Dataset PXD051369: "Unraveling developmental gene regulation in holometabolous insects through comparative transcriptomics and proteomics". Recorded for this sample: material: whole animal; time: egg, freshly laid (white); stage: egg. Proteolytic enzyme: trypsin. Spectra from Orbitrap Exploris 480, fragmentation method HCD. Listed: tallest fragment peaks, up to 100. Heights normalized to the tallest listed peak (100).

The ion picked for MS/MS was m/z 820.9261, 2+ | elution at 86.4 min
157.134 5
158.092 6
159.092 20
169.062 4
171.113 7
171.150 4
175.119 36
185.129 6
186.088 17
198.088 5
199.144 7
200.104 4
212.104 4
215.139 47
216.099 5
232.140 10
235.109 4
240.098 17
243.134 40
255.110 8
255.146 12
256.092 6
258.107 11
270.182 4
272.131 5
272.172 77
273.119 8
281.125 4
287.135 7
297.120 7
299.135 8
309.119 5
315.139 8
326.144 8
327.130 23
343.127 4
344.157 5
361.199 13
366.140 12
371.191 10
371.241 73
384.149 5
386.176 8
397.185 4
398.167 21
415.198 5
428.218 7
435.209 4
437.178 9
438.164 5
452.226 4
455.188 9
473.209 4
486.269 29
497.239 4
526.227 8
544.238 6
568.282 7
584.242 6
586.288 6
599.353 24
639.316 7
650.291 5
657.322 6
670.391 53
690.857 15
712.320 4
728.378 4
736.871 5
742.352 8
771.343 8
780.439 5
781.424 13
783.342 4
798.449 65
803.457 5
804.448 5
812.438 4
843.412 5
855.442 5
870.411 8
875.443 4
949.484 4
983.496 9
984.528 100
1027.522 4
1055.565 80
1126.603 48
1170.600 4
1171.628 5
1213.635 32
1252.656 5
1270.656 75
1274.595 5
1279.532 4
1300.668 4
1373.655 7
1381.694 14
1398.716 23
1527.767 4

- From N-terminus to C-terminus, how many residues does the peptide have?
  Its length is 15 residues.

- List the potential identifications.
  * IEQGSAAWQALDVPR (99%)

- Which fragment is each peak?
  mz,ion
984.528,y8
1055.565,y9
272.172,y2
1270.656,y12
371.241,y3
798.449,y7
670.391,y6
1126.603,y10
215.139,a2
243.134,b2
175.119,y1
1213.635,y11
486.269,y4
599.353,y5
1398.716,y13
159.092,imm. W
186.088,int(QG)
240.098,int(EQ-H2O)
690.857,y13-H2O(2+)
1381.694,y13-NH3
781.424,y7-NH3
255.146,y2-NH3
258.107,int(EQ)
371.191,b3
255.110,int(QGS-H2O)
273.119,int(QGS)
428.218,b4
287.135,int(GSAA)
639.316,b7-H2O
158.092,y1-NH3
657.322,b7
586.288,b6
185.129,int(AL)
198.088,int(GSA-H2O)
344.157,int(QGSA)
1252.656,y12-H2O
780.439,y7-H2O
157.134,int(AL-CO)
216.099,int(GSA)
1527.767,y14
497.239,b5-H2O
200.104,int(QA)

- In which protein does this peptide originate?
  Cytoplasmic aconitate hydratase (A0A8R1WGX6), residues 620 to 634; the same sequence is also encoded elsewhere (other genes: 1).

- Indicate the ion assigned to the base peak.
  You are looking at y8 at m/z 984.528, which corresponds to the last 8 residues (WQALDVPR), charge 1+.

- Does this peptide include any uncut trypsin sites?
  Zero missed sites.

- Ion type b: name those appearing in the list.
  b2, b3, b4, b6 and b7.